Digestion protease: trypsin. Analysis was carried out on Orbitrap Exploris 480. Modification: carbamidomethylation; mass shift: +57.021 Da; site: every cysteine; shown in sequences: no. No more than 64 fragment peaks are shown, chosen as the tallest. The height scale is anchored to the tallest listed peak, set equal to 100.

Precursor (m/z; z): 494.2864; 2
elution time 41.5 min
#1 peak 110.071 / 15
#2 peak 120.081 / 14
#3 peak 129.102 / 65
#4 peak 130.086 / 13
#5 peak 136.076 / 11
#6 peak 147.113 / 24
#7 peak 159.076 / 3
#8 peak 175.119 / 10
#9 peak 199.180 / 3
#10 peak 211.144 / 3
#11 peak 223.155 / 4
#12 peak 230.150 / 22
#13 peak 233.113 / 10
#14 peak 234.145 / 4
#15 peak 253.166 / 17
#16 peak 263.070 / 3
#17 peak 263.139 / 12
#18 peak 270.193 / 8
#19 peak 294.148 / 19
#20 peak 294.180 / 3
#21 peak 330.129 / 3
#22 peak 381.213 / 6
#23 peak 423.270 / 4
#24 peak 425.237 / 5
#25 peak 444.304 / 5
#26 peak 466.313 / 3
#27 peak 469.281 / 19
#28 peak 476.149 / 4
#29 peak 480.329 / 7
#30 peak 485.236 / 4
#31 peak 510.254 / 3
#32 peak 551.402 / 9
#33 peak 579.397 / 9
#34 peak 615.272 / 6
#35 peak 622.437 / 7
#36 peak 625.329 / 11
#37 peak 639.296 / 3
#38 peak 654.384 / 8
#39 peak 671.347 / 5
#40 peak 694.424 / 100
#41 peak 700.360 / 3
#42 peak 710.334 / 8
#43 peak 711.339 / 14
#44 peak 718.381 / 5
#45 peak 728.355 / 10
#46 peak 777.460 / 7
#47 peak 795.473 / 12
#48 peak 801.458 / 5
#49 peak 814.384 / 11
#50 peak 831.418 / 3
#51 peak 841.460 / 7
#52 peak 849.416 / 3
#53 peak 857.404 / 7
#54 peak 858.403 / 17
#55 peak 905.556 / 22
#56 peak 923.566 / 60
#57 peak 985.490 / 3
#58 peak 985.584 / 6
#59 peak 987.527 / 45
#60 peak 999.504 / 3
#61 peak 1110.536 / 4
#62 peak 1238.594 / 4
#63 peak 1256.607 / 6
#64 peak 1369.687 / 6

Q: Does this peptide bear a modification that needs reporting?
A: Yes, the peptide is modified: oxidation on M7.

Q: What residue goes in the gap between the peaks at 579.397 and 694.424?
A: Observed difference: 115.027. Matching residue: aspartate (D). Residue mass: 115.027.

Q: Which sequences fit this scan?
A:
1. LRPIVDM(+15.99)K | 0.99

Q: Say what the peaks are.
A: [(129.102, "y1-H2O"), (130.086, "y1-NH3"), (147.113, "y1"), (230.150, "y2-CH4SO"), (253.166, "b2-NH3"), (270.193, "b2"), (294.148, "y2"), (425.237, "internal-PIVD"), (466.313, "internal-RPIV"), (480.329, "b4"), (551.402, "a5"), (579.397, "b5"), (654.384, "y6-CH4SO"), (694.424, "b6"), (718.381, "y6"), (777.460, "b7-CH4SO"), (841.460, "b7")]
Probable second peptide in the scan: KFAEEFSK, charge 2, m/z 493.25; its peaks: y2 234.145, y3 381.213, y4 510.254, y5 639.296, y6 710.334, y7 857.404